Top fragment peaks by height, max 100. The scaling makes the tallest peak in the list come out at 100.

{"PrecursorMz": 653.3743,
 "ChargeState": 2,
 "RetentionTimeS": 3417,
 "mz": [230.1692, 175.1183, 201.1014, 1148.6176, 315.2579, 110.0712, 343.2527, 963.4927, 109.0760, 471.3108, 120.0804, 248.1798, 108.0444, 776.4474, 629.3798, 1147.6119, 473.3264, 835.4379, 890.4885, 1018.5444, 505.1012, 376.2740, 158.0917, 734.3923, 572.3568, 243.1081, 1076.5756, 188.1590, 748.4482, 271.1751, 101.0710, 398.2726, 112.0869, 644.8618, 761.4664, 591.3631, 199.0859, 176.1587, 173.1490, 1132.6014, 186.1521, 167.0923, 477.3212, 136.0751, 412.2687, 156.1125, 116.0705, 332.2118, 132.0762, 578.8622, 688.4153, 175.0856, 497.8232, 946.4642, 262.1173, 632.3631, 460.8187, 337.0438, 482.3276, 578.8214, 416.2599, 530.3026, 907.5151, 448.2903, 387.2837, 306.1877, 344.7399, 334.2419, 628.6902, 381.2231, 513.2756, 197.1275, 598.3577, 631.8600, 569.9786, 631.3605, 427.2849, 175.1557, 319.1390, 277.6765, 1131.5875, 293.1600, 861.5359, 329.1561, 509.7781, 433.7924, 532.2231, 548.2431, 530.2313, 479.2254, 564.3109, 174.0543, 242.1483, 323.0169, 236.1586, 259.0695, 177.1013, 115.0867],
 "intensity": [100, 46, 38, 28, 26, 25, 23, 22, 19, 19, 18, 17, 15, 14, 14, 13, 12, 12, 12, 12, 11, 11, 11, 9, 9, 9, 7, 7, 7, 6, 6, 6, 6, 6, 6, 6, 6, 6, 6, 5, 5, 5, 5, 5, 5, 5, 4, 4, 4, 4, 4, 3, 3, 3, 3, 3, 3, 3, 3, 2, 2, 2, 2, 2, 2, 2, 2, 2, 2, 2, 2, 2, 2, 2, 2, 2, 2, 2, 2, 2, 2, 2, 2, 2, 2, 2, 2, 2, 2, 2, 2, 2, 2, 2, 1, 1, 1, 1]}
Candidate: (tmt)-IQTGFNQLR 0.99
PTMs: a TMT 6/10/11-plex tag on the N-terminus
Formula: C55[13C]4H97N16[15N]O16
Monoisotopic mass: 1304.7404 Da
Precursor mass error: -4.8 ppm
Measured neutral mass: 1304.734 Da
Order taken from the database: none
Marked peaks: y1 at 175.1183; y3 at 416.2599; y4 at 530.3026; y6 at 734.3923; y7 at 835.4379; y8 at 963.4927; b1 at 343.2527; b2 at 471.3108; b3 at 572.3568; b4 at 629.3798; b5 at 776.4474; b6 at 890.4885; b7 at 1018.5444; y1-NH3 at 158.0917; y2-NH3 at 271.1751; y4-NH3 at 513.2756; y8-NH3 at 946.4642; a1 at 315.2579; a5 at 748.4482; p-NH3++ at 644.8618; internal GFN at 319.1390; immonium Q at 101.0710; immonium R-NH3 at 112.0869; immonium F at 120.0804; whole tag at 230.1692

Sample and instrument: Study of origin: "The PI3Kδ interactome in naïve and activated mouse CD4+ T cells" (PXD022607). Taxonomy: Mus musculus. Conditions of this sample: material: CD4+ T cell blasts; extract: streptavidin affinity purification; mixed: p110δ-AviTag vs control pull-down, unstimulated vs TCR-stimulated. The digestion used trypsin. Fragment spectra were generated by HCD and measured on Q Exactive Plus.